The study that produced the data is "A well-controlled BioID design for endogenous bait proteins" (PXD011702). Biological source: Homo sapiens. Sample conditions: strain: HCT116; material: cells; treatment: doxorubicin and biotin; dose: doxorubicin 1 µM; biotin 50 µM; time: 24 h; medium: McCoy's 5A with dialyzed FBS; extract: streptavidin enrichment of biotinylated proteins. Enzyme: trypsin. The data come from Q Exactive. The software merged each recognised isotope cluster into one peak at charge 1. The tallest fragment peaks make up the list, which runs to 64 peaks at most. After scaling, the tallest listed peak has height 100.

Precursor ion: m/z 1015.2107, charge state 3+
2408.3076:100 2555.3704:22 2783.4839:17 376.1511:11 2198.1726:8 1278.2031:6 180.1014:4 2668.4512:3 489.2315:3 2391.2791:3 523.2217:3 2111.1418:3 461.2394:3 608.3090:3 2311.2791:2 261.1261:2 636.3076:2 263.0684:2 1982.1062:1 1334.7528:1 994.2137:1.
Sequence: LM(ox)DLFPLSELVEFLEANEVPRPVTLR [high, 90%]
PTMs: oxidation on M2
Elemental formula: C139H223N33O41S
Matched intensity: 97%
Backbone bonds with an ion: 8 of 25
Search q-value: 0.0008
Organism: Homo sapiens
Neutral mass: 3042.610 Da
Annotated peaks:
1982.1062: y17
2111.1418: y18
2198.1726: y19
2311.2791: y20
2408.3076: y21
2555.3704: y22
1278.2031: y22^2
2668.4512: y23
1334.7528: y23^2
2783.4839: y24
261.1261: b2
376.1511: b3
489.2315: b4
636.3076: b5
2391.2791: y21-17
461.2394: a4
608.3090: a5
263.0684: int(M(ox)D)
523.2217: int(M(ox)DLF)